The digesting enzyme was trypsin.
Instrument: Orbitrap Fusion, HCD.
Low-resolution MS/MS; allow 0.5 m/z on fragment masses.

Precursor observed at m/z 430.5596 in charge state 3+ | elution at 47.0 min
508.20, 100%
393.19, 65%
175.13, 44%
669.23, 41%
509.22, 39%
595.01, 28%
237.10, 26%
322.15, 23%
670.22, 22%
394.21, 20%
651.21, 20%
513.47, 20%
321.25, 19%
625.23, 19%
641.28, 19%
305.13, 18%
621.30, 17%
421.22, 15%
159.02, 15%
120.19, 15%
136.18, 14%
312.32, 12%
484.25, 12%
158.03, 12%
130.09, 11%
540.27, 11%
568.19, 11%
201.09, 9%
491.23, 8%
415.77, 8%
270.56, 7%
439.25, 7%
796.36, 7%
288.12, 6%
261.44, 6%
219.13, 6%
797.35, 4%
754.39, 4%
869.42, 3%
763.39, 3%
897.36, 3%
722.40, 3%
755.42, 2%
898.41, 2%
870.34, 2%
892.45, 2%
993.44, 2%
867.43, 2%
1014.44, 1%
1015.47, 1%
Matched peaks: [(175.13, "y1"), (322.15, "y2"), (393.19, "y3"), (508.20, "y4"), (621.30, "y5"), (722.40, "y6"), (869.42, "y7"), (513.47, "y8++"), (595.01, "y9++"), (421.22, "b3"), (568.19, "b4"), (669.23, "b5"), (897.36, "b7"), (158.03, "y1-NH3"), (305.13, "y2-NH3"), (491.23, "y4-NH3"), (237.10, "a2"), (540.27, "a4"), (120.19, "F immonium"), (136.18, "Y immonium"), (394.21, "y3 isotope"), (509.22, "y4 isotope"), (670.22, "b5 isotope"), (870.34, "y7 isotope")]
Proposed sequence: TYRFTIDAFR
Assignment confidence: confident, 99%
PTMs: none
Chemical formula: C60H88N16O16
Error: +0.4 ppm
Intensity explained: 73%
Cleavages seen: 9 of 9
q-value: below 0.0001
Precursor neutral mass: 1288.657 Da